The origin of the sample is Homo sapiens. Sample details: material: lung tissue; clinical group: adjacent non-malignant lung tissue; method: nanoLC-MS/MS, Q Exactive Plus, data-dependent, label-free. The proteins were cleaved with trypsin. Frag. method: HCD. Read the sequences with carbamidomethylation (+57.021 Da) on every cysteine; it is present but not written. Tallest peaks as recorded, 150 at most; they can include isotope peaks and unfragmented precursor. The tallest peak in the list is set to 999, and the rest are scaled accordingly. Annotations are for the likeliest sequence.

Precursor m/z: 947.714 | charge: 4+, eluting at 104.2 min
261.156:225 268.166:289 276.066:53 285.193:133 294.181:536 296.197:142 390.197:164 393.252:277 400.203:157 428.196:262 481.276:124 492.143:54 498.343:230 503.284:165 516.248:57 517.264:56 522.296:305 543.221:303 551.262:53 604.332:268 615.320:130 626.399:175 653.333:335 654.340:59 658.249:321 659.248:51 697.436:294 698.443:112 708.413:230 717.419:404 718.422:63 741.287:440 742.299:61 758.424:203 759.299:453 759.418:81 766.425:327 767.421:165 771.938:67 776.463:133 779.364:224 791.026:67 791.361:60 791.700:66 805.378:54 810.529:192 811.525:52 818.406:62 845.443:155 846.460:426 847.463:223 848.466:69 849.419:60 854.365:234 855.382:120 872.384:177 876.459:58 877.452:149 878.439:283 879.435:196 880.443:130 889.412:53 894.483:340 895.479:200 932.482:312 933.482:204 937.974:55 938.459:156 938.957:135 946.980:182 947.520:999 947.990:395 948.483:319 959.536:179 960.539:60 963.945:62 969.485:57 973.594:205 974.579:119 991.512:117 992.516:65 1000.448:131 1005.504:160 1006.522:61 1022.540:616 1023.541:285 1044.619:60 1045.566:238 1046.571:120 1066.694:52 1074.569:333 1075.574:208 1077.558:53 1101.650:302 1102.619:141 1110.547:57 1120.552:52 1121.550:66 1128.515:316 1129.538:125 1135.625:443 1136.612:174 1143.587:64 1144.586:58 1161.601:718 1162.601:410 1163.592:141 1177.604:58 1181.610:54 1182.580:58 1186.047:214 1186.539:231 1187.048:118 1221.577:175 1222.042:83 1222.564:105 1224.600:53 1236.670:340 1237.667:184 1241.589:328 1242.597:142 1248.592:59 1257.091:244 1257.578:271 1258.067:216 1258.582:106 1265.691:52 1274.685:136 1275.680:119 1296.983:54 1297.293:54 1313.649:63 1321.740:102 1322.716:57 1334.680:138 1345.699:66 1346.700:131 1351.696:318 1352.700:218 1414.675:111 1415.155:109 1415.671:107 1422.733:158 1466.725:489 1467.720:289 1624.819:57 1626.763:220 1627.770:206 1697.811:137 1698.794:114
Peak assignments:
| m/z | ion |
|---|---|
| 261.156 | y3+ |
| 390.197 | y4+ |
| 503.284 | y5+ |
| 604.332 | y6+ |
| 717.419 | y7+ |
| 846.460 | y8+ |
| 959.536 | y9+ |
| 1074.569 | y10+ |
| 1161.601 | y11+ |
| 1274.685 | y12+ |
| 1345.699 | y13+ |
| 937.974 | y18++ |
| 1128.515 | b20++ |
| 1186.047 | b21++ |
| 791.026 | b21+++ |
| 1221.577 | b22++ |
| 1257.091 | b23++ |
| 1414.675 | b26++ |
| 1143.587 | y11-H2O+ |
| 296.197 | b3-H2O+ |
| 615.320 | b6-H2O+ |
| 718.422 | y7+ 13C |
| 791.361 | b21+++ 13C |
| 791.700 | b21+++ 13C2 |
| 847.463 | y8+ 13C |
| 848.466 | y8+ 13C2 |
| 960.539 | y9+ 13C |
| 1075.574 | y10+ 13C |
| 1144.586 | y11-H2O+ 13C |
| 1162.601 | y11+ 13C |
| 1186.539 | b21++ 13C |
| 1187.048 | b21++ 13C2 |
| 1275.680 | y12+ 13C |
| 1346.700 | y13+ 13C |
Interpretation: LSIMTSENHLNNSDKEVDEVDAALSDLEITLEGGK at M+1
Est. probability: 0.85
Other contenders: none in contention
Mods: none | Formula: C158H260N42O63S | Theoretical neutral mass: 3785.8153 Da | Share of listed intensity explained: 24% | Protein match: Fermitin family homolog 2 (FERMT2, Q96AC1) | Residues: 327-361 | Measured neutral mass: 3786.827 Da (M+1 peak)